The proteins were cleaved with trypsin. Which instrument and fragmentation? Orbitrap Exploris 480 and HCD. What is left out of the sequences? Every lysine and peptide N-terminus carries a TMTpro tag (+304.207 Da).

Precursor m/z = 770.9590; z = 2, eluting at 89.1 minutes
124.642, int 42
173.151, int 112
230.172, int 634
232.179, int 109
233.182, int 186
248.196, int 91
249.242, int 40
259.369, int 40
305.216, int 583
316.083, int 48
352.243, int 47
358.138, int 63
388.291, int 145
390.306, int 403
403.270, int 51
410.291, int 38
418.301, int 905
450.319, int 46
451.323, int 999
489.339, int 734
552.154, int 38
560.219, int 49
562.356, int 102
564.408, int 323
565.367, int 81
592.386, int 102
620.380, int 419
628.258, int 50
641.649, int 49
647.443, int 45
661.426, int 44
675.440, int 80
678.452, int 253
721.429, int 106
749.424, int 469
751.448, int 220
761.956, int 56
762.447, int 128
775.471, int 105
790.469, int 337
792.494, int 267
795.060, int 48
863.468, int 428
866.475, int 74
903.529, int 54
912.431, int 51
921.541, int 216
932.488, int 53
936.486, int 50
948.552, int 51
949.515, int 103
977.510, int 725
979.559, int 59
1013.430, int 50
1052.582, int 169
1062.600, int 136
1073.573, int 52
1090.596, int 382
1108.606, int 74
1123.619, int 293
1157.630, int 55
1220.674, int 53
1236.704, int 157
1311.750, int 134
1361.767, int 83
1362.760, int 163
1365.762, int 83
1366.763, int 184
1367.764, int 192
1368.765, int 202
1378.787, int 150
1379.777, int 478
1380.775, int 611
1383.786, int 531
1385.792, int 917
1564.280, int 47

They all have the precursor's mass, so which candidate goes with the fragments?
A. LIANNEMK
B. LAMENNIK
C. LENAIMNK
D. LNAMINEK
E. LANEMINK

LAMENNIK, listed as B. Matched ions (b and y): 4 for A, 14 for B, 5 for C, 4 for D and 9 for E.

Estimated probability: 0.99
Assigned peaks:
- y1, 451.323
- y2, 564.408
- y3, 678.452
- y4, 792.494
- y5, 921.541
- y6, 1052.582
- y7, 1123.619
- b1, 418.301
- b2, 489.339
- b3, 620.380
- b4, 749.424
- b5, 863.468
- b6, 977.510
- b7, 1090.596
- y3-NH3, 661.426
- y4-NH3, 775.471
- y5-H2O, 903.529
- b7-NH3, 1073.573
- a1, 390.306
- a3, 592.386
- a4, 721.429
- a6, 949.515
- a7, 1062.600
- parent-H2O²⁺, 761.956
- parent-NH3²⁺, 762.447
- int. ENN, 358.138
- cleaved tag, 305.216